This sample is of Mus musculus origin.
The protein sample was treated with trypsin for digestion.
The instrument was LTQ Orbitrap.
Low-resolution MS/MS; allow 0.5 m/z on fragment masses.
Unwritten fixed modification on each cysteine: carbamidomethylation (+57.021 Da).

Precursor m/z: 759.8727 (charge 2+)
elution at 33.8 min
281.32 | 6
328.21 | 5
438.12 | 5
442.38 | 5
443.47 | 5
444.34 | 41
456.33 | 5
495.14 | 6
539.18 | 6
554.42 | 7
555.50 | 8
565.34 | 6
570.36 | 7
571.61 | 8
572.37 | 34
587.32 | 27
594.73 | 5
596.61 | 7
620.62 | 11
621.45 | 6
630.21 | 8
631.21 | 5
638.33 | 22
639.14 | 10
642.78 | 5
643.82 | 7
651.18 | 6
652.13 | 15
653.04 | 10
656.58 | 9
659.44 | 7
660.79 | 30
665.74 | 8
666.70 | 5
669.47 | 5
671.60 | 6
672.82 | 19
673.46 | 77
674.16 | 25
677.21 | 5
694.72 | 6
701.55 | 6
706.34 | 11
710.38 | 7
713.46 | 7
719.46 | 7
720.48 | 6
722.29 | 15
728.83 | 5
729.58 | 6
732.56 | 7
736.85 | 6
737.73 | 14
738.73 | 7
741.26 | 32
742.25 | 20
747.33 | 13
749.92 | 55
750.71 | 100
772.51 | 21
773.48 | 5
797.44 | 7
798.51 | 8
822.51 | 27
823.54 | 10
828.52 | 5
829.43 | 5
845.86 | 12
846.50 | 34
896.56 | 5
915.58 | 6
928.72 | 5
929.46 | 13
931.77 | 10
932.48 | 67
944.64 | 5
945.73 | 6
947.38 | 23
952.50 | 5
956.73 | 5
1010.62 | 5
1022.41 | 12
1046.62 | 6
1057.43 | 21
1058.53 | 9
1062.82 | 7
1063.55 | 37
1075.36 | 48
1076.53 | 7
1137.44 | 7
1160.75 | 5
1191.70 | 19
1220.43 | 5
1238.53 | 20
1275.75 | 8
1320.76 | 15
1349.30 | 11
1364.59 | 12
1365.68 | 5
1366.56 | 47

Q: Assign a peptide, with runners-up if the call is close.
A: VVEQMCVTQYQK(+6) (99%)

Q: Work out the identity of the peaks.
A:
750.71: precursor-18^2
673.46: y5
932.48: y7
1075.36: b9
1366.56: b11
444.34: y3
1063.55: y8
572.37: y4
846.50: b7
660.79: y10^2
587.32: b5
947.38: b8
1057.43: b9-18
772.51: y6
1238.53: b10
1191.70: y9
1320.76: y10
929.46: b8-18
747.33: b6
570.36: b5-17
1076.53: b9 M+1
554.42: y4-18
281.32: y2
1046.62: y8-17
456.33: b4
829.43: b7-17
328.21: b3
773.48: y6 M+1
828.52: b7-18

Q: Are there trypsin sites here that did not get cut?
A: Missed sites: 0.

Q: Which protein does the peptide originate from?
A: Major prion protein (Prnp, P04925), residues 208 to 219 (shared; other genes: 1).

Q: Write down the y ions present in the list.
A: y2, y3, y4, y5, y6, y7, y8, y9 and y10.

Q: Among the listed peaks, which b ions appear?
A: b3, b4, b5, b6, b7, b8, b9, b10 and b11.